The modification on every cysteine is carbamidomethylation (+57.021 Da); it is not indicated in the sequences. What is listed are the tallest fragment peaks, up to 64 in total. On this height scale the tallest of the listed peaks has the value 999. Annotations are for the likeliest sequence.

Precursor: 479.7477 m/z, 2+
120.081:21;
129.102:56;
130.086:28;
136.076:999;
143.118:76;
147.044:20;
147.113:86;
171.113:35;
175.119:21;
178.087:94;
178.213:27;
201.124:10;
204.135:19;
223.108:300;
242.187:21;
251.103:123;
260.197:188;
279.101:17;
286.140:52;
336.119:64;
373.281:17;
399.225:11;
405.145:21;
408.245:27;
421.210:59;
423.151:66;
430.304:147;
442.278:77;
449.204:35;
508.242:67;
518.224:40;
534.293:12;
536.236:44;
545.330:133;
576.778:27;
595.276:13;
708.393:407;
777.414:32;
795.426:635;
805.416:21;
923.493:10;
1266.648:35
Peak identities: y1 +K at 147.113; y2 +L at 260.197; y3 +I at 373.281; y4 +G at 430.304; y5 +D at 545.330; y6 +Y at 708.393; y7 +S at 795.426; b2 +YS at 251.103; y1-H2O at 129.102; y1-NH3 at 130.086; y2-H2O at 242.187; y7-H2O at 777.414; a2 at 223.108; internal GI-CO at 143.118; internal GI at 171.113; internal DGI at 286.140; internal YDG at 336.119; internal DGIL at 399.225; internal SYDG at 423.151; internal YDGI at 449.204; imm Y at 136.076
Proposed peptide: YSYDGILK
Confidence: 0.99
Chemical formula: C45H67N9O14; Theoretical neutral mass: 957.4807 Da; Precursor error: +0.1 ppm; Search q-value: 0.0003; Observed mass: 957.481 Da; Order taken from the database: none

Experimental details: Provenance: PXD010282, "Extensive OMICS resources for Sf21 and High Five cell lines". Organisms in this study: Spodoptera frugiperda and Trichoplusia ni. The sample: strain: High Five; material: cells; extract: tryptic peptides, high pH reversed-phase prefractionated; method: MaxQuant Andromeda peak list, HCD FTMS. Digestion protease: trypsin. Note that fragments of known charge are reported as if singly charged.